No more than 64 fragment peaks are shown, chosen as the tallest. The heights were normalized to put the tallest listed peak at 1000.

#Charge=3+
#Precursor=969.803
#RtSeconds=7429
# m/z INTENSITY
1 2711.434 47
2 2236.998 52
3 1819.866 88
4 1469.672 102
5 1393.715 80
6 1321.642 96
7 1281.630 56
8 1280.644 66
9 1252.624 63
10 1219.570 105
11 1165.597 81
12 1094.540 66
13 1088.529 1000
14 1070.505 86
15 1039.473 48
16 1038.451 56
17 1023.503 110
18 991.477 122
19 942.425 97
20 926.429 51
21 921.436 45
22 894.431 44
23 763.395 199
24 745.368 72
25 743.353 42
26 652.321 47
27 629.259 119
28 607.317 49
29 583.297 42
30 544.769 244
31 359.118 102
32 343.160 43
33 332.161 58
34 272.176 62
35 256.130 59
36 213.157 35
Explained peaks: 894.43 -> y8 | 991.48 -> y9 +P | 1088.53 -> y10 +P | 544.77 -> y10^2 | 1219.57 -> y11 +M | 1469.67 -> y13 +SY | 763.40 -> b7 | 1023.50 -> b9 +PY | 1094.54 -> b10 +A | 1165.60 -> b11 +A | 583.30 -> b11^2 | 1252.62 -> b12 +S | 1819.87 -> b17 | 1070.51 -> y10-H2O | 1321.64 -> b13-H2O | 332.16 -> internal-SFP | 629.26 -> internal-PPSTMD
Sequence: KLSEASFPYAASSVSYMPPSTMDIAEK, 90%
Mods: none
Monoisotopic mass: 2906.3718 Da
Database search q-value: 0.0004
Order not fixed by the main ion series: K1-F7, P8-Y9, S13-V14, S15-Y16, S20-K27

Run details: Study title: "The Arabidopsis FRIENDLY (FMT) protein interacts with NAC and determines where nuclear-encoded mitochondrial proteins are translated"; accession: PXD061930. Organism(s): Arabidopsis thaliana. Recorded for this sample: material: seedlings; time: 8 days growth, 6 h biotin labelling; medium: liquid medium; extract: streptavidin-purified biotinylated proteins, on-bead trypsin digest. The digest was prepared with trypsin. Source instrument: Q Exactive Plus.